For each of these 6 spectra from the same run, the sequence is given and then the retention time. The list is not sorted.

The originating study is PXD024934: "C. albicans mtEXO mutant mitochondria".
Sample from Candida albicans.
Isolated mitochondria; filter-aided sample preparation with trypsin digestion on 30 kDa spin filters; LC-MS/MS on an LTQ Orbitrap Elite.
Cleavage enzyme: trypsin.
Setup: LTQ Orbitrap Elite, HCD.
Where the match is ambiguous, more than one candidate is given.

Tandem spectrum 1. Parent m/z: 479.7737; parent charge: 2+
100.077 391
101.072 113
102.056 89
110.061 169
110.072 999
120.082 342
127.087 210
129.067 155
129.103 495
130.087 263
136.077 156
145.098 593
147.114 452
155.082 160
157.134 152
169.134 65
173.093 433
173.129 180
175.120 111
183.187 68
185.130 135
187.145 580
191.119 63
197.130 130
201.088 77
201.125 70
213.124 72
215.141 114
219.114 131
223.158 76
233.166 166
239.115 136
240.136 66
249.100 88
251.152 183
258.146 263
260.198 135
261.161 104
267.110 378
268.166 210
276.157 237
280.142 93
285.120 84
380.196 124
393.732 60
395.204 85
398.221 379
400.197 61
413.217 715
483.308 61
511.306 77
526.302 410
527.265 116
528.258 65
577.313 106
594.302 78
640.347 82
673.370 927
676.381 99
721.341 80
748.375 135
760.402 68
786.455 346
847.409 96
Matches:
- ATIFLHEK [0.99]
Peak assignments:
102.06,imm(E)
110.07,imm(H)
120.08,imm(F)
129.10,y1-18
130.09,y1-17
145.10,a2
147.11,y1
155.08,b2-18
173.09,b2
187.15,internal TI-28
197.13,internal TI-18
215.14,internal TI
223.16,internal LH-28
233.17,internal IF-28
239.12,internal HE-28
249.10,internal HE-18
251.15,internal LH
258.15,y2-18
261.16,internal IF
267.11,internal HE
268.17,b3-18
276.16,y2
380.20,internal LHE
393.73,y6^2
395.20,y3-18
398.22,internal FLH
413.22,y3
511.31,internal IFLH
526.30,y4
527.27,internal FLHE
673.37,y5
786.46,y6
Retention time: 39.9 min

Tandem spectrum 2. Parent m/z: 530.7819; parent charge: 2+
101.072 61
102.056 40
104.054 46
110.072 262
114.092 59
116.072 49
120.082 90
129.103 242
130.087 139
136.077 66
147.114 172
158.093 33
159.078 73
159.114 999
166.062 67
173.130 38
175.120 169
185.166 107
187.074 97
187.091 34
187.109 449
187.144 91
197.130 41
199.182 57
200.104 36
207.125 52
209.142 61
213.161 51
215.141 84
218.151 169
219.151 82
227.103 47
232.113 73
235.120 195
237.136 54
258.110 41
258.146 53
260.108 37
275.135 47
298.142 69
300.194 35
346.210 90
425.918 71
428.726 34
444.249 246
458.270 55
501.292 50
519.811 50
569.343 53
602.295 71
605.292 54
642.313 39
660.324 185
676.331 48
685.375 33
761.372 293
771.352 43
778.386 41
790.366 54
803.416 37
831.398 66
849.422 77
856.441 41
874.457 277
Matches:
- SVLTESPEAK [0.99]
Peak assignments:
102.06,imm(E)
129.10,y1-18
130.09,y1-17
147.11,y1
159.11,a2
185.17,internal VL-28
187.11,b2
187.14,internal LT-28
197.13,internal LT-18
213.16,internal VL
215.14,internal LT
218.15,y2
227.10,internal PE
298.14,internal PEA
300.19,b3
428.73,y8-18^2
444.25,y4
642.31,y6-18
660.32,y6
761.37,y7
856.44,y8-18
874.46,y8
Retention time: 36.7 min

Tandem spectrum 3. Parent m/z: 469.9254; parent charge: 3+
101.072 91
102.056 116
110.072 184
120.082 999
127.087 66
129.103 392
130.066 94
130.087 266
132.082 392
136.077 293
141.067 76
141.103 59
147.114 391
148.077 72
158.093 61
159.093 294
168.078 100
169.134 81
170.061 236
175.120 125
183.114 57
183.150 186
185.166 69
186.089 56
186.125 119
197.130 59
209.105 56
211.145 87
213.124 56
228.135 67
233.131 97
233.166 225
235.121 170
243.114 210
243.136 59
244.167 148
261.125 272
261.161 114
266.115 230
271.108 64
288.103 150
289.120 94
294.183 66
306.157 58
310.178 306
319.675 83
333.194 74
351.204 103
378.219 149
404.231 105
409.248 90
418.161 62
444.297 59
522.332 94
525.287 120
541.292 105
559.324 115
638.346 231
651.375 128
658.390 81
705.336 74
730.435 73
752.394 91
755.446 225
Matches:
- QGPLFLNPHAWK [0.99]
Peak assignments:
101.07,a1
110.07,imm(H)
120.08,imm(F)
129.10,y1-18
130.09,y1-17
147.11,y1
158.09,a2
159.09,imm(W)
168.08,b2-18
186.09,b2
266.12,b3-17
306.16,internal PHA
319.68,y5^2
333.19,y2
378.22,b4-18
404.23,y3
525.29,b5-18
541.29,y4
638.35,y5
752.39,y6
Retention time: 93.0 min

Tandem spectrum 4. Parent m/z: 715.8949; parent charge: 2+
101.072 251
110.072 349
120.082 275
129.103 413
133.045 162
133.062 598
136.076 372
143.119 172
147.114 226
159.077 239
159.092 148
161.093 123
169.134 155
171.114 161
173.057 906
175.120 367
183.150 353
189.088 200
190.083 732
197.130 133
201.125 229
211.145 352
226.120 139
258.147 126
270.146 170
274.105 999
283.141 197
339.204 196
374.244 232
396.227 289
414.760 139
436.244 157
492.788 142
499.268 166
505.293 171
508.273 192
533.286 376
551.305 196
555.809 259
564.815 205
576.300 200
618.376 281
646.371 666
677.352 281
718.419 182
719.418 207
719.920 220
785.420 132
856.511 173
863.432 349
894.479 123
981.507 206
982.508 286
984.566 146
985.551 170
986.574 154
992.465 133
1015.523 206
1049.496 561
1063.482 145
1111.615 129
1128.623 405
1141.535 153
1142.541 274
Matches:
- LPANLHPLQSGIGN [0.95]
Peak assignments:
101.07,imm(Q)
110.07,imm(H)
133.06,y1
173.06,y2-17
183.15,a2
190.08,y2
211.15,b2
258.15,internal SGI
283.14,internal PAN
339.20,internal PLQ
396.23,b4
492.79,b9^2
533.29,internal PANLH
555.81,b11-18^2
564.82,b11^2
618.38,a6
646.37,b6
785.42,y8
856.51,b8
984.57,b9
1128.62,b11
Retention time: 76.3 min

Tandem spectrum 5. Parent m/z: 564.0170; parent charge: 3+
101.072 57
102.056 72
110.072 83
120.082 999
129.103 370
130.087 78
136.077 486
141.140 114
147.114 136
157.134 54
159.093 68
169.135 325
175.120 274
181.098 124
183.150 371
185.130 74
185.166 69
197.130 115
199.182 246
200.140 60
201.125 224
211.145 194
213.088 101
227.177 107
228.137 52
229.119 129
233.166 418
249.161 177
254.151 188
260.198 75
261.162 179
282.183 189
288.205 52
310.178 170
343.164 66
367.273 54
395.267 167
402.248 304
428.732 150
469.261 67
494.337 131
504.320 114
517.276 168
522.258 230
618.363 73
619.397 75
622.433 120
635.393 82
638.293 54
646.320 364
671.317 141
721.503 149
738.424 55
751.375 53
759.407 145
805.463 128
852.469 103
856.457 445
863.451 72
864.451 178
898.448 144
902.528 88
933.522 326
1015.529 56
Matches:
- VKPIAIVLPIEN(+0.98)NLR [0.95]
Peak assignments:
102.06,imm(E)
175.12,y1
211.15,b2-17
282.18,internal PIA
288.21,y2
343.16,internal N(+0.98)NL
395.27,internal PIAI
402.25,y3
428.73,y7^2
494.34,internal PIAIV
517.28,y4
618.36,y11-17^2
622.43,b6
646.32,y5
721.50,b7
759.41,y6
856.46,y7
Retention time: 111.8 min

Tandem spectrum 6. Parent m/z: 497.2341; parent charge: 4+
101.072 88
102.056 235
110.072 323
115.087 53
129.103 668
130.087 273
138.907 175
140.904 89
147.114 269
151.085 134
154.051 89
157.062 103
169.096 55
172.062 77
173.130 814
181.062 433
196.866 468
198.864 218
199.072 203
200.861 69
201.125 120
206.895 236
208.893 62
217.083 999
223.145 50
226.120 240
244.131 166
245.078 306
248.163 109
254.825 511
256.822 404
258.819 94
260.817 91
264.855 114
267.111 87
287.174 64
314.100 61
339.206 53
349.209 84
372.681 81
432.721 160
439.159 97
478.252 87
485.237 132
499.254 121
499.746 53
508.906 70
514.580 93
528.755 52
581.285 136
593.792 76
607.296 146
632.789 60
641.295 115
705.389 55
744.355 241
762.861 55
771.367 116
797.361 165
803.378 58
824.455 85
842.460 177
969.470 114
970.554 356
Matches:
- DESIDKQNSPQHEETTK [0.99]
Peak assignments:
101.07,imm(Q)
102.06,imm(E)
110.07,imm(H)
129.10,y1-18
130.09,y1-17
147.11,y1
217.08,a2
245.08,b2
248.16,y2
314.10,b3-18
349.21,y3
372.68,y6^2
478.25,y4
485.24,y8^2
514.58,y13^3
528.76,y9^2
581.29,y15^3
607.30,y5
641.30,y11-17^2
744.36,y6
771.37,y13^2
969.47,y8
Retention time: 20.7 min